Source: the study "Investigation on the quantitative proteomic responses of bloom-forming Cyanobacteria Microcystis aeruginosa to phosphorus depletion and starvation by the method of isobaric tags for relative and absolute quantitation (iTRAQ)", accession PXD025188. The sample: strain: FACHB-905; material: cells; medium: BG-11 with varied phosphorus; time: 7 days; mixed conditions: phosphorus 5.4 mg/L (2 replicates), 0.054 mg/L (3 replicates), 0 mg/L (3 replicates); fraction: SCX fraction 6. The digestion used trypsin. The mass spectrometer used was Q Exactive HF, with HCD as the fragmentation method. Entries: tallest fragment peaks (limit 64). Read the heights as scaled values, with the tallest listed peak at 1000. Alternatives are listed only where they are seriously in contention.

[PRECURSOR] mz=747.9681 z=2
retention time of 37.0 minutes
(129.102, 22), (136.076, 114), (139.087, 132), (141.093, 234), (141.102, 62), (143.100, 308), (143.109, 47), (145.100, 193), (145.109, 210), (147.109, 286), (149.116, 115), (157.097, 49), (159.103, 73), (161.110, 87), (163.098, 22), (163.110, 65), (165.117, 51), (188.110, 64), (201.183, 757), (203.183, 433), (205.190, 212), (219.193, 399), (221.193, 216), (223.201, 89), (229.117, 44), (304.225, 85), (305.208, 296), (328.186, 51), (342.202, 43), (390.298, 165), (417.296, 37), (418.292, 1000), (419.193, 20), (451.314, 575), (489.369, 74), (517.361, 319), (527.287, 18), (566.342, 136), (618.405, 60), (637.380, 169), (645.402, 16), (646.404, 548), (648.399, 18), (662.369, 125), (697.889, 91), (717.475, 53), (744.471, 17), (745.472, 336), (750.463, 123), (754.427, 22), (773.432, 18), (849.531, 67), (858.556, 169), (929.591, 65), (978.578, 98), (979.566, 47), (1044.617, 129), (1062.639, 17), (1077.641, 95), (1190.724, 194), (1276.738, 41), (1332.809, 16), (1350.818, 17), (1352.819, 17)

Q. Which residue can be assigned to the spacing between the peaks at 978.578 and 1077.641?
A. Gap: 99.063 | Match: valine (V) | Residue mass: 99.068

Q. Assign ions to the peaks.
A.
- y1 +K[+304.2054], 451.314
- y2 +D, 566.342
- y3 +A, 637.380
- y4 +L, 750.463
- y5 +V, 849.531
- y6 +E, 978.578
- y7 +V, 1077.641
- b1 +[+304.2054]-L, 418.292
- b2 +V, 517.361
- b3 +E, 646.404
- b4 +V, 745.472
- b5 +L, 858.556
- b6 +A, 929.591
- b7 +D, 1044.617
- a1, 390.298
- a2, 489.369
- a3, 618.405
- a4, 717.475
- VE internal, 229.117
- VEV internal, 328.186
- EVL internal, 342.202
- tag ion, 305.208

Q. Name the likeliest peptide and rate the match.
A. [+304.2054]-LVEVLADK[+304.2054]
Probability correct: 0.99
Competing matches: -

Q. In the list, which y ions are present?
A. y1, y2, y3, y4, y5, y6 and y7.

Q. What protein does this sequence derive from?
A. 6-phosphogluconolactonase (pgl, B0JSQ3), residues 4 to 11.

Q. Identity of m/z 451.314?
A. Ion y1 is the peak at m/z 451.314: the last residue (K), charge 1+.

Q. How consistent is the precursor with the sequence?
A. Calculated m/z 747.9712 implies an error of -4.1 ppm.